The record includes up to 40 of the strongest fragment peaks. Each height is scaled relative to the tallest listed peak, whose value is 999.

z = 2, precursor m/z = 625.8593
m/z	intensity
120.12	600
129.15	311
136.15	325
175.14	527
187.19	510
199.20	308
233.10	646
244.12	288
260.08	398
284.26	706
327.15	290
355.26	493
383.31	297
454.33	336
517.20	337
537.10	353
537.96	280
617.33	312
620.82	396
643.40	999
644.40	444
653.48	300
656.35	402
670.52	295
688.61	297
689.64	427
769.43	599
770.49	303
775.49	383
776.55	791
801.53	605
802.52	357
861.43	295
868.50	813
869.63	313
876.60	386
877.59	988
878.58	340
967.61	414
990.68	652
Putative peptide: LGLVVIDEQHK
Reliability: highly likely
PTMs: none | Calculated mass: 1249.7030 Da | Error: +0.8 ppm | Cleavages seen: 4 of 10 | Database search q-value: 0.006 | Protein: DEAD/DEAH box helicase domain-containing protein (TGME49_208842, S8GUT9) | Protein positions: 1095-1105 | Precursor neutral mass: 1249.704 Da | Residues the ladder does not order: L1-L3, D7-K11
What each peak is:
  656.35 y5
  769.43 y6 +I
  868.50 y7 +V
  967.61 y8 +V
  383.31 b4
  129.15 y1-H2O
  284.26 y2 or b3
  770.49 y6 M+1
  869.63 y7 M+1

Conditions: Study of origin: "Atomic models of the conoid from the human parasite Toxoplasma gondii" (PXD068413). The biological source of the sample is Toxoplasma gondii. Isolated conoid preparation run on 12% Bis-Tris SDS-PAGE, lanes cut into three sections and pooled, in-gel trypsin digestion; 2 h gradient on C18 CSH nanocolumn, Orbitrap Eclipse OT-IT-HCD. Digestion protease: trypsin. Recorded on Orbitrap Eclipse. Fragment m/z values are accurate only to about 0.5.